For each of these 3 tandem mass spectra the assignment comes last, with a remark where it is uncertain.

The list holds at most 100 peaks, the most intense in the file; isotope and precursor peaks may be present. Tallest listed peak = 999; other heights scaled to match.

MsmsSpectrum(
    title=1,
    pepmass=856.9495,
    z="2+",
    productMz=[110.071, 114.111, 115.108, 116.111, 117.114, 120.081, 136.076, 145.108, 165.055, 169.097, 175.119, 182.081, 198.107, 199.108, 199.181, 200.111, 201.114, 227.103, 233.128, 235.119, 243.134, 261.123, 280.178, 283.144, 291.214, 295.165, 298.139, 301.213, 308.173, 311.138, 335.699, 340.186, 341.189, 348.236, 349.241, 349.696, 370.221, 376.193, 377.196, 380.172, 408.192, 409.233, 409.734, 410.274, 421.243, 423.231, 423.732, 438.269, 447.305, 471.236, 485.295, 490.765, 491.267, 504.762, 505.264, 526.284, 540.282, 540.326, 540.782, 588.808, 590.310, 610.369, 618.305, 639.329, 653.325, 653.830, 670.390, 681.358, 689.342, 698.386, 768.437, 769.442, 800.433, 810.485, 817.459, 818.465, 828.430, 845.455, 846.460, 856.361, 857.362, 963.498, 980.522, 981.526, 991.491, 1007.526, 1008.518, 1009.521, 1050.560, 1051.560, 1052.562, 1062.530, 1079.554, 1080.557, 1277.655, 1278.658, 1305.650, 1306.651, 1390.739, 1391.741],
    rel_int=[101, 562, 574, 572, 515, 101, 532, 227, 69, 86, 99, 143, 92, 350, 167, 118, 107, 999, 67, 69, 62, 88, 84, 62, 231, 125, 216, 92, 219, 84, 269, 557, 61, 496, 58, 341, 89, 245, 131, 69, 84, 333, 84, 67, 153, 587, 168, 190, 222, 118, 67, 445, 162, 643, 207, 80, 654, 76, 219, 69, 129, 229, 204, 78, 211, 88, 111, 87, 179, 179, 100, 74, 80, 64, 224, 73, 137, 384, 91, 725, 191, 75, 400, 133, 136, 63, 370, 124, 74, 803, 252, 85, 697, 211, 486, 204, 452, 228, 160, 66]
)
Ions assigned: no ion series assigned
Sequence: no peptide assigned

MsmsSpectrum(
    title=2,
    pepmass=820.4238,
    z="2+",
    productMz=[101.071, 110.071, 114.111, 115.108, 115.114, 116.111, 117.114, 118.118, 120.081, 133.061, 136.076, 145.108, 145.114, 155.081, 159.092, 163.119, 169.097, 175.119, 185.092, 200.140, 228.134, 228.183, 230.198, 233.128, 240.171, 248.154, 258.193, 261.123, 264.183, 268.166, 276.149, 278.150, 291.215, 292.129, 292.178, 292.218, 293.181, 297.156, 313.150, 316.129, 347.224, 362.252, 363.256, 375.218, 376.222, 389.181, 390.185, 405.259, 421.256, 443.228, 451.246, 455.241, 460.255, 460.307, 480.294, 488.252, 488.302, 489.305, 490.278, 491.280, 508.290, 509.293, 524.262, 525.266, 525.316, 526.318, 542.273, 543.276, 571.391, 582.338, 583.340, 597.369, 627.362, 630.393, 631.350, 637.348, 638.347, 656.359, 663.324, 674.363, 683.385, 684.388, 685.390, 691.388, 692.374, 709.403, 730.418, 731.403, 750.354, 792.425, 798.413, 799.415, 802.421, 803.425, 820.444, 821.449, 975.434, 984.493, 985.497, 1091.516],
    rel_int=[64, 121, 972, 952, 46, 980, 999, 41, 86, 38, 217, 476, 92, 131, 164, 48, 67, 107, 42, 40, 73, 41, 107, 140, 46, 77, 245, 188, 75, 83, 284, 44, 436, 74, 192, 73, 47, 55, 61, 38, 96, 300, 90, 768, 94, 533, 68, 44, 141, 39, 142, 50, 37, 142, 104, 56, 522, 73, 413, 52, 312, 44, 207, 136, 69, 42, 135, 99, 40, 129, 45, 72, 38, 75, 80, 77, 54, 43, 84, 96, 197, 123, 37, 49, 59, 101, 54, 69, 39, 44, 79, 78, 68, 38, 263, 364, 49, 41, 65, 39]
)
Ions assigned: no ion series assigned
Sequence: none found

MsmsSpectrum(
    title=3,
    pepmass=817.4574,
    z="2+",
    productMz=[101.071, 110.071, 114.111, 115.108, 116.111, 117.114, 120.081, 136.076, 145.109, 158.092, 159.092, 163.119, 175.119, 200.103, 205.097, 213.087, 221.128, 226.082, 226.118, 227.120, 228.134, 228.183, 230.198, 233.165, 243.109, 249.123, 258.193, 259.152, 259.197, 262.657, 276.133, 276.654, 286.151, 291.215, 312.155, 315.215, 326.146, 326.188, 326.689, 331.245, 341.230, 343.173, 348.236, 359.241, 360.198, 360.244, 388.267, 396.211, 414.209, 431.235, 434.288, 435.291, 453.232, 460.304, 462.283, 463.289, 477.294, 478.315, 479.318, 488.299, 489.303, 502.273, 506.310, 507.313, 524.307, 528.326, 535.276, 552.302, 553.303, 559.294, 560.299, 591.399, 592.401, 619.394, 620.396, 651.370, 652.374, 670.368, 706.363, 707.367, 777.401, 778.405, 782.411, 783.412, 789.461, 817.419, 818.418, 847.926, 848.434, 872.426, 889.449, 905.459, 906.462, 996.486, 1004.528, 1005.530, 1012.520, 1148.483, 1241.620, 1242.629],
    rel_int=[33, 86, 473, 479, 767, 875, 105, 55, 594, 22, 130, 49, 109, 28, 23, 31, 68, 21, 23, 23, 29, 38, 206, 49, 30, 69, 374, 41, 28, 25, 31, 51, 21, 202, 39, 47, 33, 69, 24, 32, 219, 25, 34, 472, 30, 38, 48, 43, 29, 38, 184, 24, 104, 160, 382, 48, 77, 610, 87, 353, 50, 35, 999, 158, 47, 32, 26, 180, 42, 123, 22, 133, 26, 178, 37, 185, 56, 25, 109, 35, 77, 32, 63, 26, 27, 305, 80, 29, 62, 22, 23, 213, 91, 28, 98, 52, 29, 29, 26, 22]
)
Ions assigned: no ion series assigned
Sequence: unknown

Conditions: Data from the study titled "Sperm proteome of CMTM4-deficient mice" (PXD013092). organism=Mus musculus. Sample conditions: material: sperm; itraq mix: Cmtm4 knockout and wild type. Protease: trypsin. Recorded on Q Exactive.